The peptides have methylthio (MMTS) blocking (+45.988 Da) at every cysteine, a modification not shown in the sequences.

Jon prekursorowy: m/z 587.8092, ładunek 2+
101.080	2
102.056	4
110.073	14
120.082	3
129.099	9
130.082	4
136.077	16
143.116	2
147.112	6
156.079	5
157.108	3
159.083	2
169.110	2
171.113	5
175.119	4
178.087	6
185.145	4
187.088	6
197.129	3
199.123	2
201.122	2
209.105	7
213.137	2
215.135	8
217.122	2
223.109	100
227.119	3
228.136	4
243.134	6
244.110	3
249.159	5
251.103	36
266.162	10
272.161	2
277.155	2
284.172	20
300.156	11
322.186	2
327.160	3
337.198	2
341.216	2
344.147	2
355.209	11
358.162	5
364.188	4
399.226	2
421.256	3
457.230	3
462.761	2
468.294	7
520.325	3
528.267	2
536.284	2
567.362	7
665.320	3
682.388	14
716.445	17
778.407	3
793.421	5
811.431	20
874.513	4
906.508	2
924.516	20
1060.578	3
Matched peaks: imm E 102.056; imm H 110.073; imm Y 136.077; y1 147.112; int AH 209.105; a2 223.109; int LE 243.134; int YL-CO 249.159; b2 251.103; y2-H2O 266.162; int YL 277.155; y2 284.172; int LAH 322.186; y3-H2O 337.198; int EDV 344.147; y3 355.209; int LED 358.162; b3 364.188; int DVLA 399.226; int VLAH 421.256; int LEDV 457.230; y8^2+ 462.761; y4 468.294; y5 567.362; y6 682.388; y7-H2O 793.421; y7 811.431; y8-H2O 906.508; y8 924.516
Best candidate: SYLEDVLAHK
Confidence in the match: almost certain, 99%
Mods: none
Calculated monoisotopic mass: 1173.6030 Da
Intensity explained: 71%
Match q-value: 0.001
Neutral mass: 1173.604 Da
Order taken from the database: S1-Y2

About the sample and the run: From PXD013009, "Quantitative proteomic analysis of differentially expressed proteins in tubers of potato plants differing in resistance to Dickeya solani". The sample was obtained from Solanum tuberosum. Sample conditions: material: tuber tissue. The protein sample was treated with trypsin for digestion. The spectra were recorded on Q Exactive.